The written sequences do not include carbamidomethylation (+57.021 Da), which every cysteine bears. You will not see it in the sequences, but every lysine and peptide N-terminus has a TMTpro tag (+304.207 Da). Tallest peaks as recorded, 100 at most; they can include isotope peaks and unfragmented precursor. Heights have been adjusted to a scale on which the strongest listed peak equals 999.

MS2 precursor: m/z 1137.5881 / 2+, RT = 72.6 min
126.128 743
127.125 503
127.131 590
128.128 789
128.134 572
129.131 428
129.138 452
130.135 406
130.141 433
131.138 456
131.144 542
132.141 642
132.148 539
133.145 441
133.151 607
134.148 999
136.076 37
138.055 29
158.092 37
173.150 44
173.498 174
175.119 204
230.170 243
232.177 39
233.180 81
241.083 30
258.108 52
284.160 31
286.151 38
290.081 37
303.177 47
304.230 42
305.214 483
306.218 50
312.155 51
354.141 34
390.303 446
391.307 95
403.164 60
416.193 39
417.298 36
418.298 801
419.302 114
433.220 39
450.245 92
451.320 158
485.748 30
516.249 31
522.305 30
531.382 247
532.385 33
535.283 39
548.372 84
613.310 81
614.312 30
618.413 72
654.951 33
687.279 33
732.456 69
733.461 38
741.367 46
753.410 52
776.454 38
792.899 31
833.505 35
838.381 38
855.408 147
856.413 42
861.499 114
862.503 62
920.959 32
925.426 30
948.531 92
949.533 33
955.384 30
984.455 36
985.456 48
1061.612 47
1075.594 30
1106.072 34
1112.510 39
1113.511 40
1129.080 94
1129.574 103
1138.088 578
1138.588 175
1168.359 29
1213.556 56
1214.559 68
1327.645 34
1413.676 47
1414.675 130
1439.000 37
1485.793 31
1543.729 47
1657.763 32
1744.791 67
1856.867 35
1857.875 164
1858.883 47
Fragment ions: 175.119 (y_1), 303.177 (y_2), 450.245 (y_3), 613.310 (y_4), 741.367 (y_5), 855.408 (y_6), 984.455 (y_7), 1112.510 (y_8), 1213.556 (y_9), 1413.676 (y_11), 1856.867 (y_15), 418.298 (b_1), 531.382 (b_2), 618.413 (b_3), 732.456 (b_4), 861.499 (b_5), 948.531 (b_6), 1061.612 (b_7), 158.092 (y_1-17), 286.151 (y_2-17), 433.220 (y_3-17), 838.381 (y_6-17), 390.303 (a_1), 833.505 (a_5), 1129.080 (p-17(2+)), 258.108 (int(QE)), 136.076 (immonium Y), 305.214 (tag ion), 126.128 (reporter ion), 127.125 (reporter ion), 127.131 (reporter ion), 128.128 (reporter ion), 128.134 (reporter ion), 129.131 (reporter ion), 129.138 (reporter ion), 130.135 (reporter ion), 130.141 (reporter ion), 131.138 (reporter ion), 131.144 (reporter ion), 132.141 (reporter ion), 132.148 (reporter ion), 133.145 (reporter ion), 133.151 (reporter ion), 134.148 (reporter ion), 306.218 (tag ion isotope), 391.307 (a_1 isotope), 419.302 (b_1 isotope), 532.385 (b_2 isotope), 614.312 (y_4 isotope), 733.461 (b_4 isotope), 856.413 (y_6 isotope), 862.503 (b_5 isotope), 949.533 (b_6 isotope), 1113.511 (y_8 isotope), 1129.574 (p-17(2+) isotope), 1214.559 (y_9 isotope)
Hits:
1. ILSNESLTQENQYFQR, very strong
Molecular formula: C93[13C]7H157N25[15N]2O33 | Intensity explained: 81% | From protein: Protein-arginine deiminase type-2 (Padi2, P20717) | Order taken from the database: none

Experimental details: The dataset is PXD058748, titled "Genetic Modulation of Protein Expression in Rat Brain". The sample is from Rattus norvegicus. Sample conditions: material: whole brain. The digesting enzyme was trypsin. Instrument = Orbitrap Fusion; fragmentation = HCD.